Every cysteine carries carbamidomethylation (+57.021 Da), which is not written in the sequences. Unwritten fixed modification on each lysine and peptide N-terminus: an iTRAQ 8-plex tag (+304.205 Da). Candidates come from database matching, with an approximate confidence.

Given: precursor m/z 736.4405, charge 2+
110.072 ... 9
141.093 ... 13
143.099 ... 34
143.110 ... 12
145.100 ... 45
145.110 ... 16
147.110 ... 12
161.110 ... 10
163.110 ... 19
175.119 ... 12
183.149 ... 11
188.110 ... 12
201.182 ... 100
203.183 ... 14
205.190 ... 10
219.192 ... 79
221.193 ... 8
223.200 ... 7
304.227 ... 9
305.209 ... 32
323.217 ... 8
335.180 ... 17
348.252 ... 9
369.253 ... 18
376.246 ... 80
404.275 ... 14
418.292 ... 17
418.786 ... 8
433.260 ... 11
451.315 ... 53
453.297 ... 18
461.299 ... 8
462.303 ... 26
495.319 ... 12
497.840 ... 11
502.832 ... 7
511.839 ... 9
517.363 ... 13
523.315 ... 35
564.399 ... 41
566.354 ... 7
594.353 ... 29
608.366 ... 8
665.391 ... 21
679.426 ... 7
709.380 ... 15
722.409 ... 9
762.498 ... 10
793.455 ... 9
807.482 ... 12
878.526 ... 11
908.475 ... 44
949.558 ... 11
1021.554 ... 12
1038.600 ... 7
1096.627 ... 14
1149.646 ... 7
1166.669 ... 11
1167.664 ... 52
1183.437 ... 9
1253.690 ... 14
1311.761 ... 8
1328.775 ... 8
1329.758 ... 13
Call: AFAAGADIK
ID confidence: confident, 99%
PTMs: only the fixed ones
Precursor mass error: +0.6 ppm
Cleavages seen: 8 of 8
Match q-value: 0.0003
Source protein: Probable enoyl-CoA hydratase, mitochondrial (C7M84_009435, A0A3R7MXR1)
Protein positions: 106-114
Taxon: Penaeus vannamei
Observed mass: 1470.866 Da
Order taken from the database: none
What each peak is: 451.315 y1 | 564.399 y2 | 679.426 y3 | 807.482 y5 | 878.526 y6 | 949.558 y7 | 1096.627 y8 | 376.246 b1 | 523.315 b2 | 594.353 b3 | 665.391 b4 | 722.409 b5 | 793.455 b6 | 908.475 b7 | 1021.554 b8 | 348.252 a1 | 495.319 a2 | 566.354 a3 | 305.209 whole tag

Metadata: Derived from Penaeus vannamei. Recorded for this sample: material: hepatopancreas; treatment: white spot syndrome virus infection; time: 12 h post infection. Digest: trypsin. The instrument used was Q Exactive HF.